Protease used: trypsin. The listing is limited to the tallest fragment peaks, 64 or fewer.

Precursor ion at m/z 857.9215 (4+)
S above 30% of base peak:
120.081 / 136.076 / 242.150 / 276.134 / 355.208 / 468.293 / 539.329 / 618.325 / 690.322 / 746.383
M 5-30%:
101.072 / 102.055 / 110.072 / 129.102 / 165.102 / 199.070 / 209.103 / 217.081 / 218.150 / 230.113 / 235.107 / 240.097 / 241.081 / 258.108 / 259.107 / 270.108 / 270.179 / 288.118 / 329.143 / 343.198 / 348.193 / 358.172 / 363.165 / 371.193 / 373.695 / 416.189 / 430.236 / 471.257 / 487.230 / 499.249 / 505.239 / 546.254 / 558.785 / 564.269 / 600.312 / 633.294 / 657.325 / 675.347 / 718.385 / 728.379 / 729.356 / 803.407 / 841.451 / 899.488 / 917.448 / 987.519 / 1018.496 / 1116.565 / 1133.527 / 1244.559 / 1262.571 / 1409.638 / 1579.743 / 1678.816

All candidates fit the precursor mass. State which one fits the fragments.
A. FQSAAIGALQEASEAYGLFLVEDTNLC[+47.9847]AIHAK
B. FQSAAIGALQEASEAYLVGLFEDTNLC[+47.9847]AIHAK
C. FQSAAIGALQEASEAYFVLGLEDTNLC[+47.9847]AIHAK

Selected: B, FQSAAIGALQEASEAYLVGLFEDTNLC[+47.9847]AIHAK. The counts of b and y ions that match are 18 for A, 21 for B and 18 for C.

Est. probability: 0.90
Matched peaks: imm(Q) (101.072); imm(E) (102.055); imm(H) (110.072); imm(F) (120.081); y1-H2O (129.102); imm(Y) (136.076); int SE-H2O (199.070); int HA (209.103); int SE (217.081); y2 (218.150); int SAA (230.113); int AY (235.107); int QE-H2O (240.097); int LQ (242.150); int QE (258.108); b2-NH3 (259.107); int EAS-H2O (270.108); int LVG (270.179); b2 (276.134); int EAS (288.118); int QEA (329.143); int SAAI (343.198); int AYL (348.193); y3 (355.208); int QSAA (358.172); b3 (363.165); int LQE (371.193); b4-H2O (416.189); y4 (468.293); b5-H2O (487.230); b5 (505.239); y5 (539.329); b6-H2O (600.312); b6 (618.325); b7 (675.347); y6 (690.322); a8 (718.385); b8-H2O (728.379); b8-NH3 (729.356); b8 (746.383); y7 (803.407); b9-H2O (841.451); y8 (917.448); b10 (987.519); y9 (1018.496); b11 (1116.565); y10 (1133.527); y11-H2O (1244.559); y11 (1262.571); y12 (1409.638); y14 (1579.743); y15 (1678.816)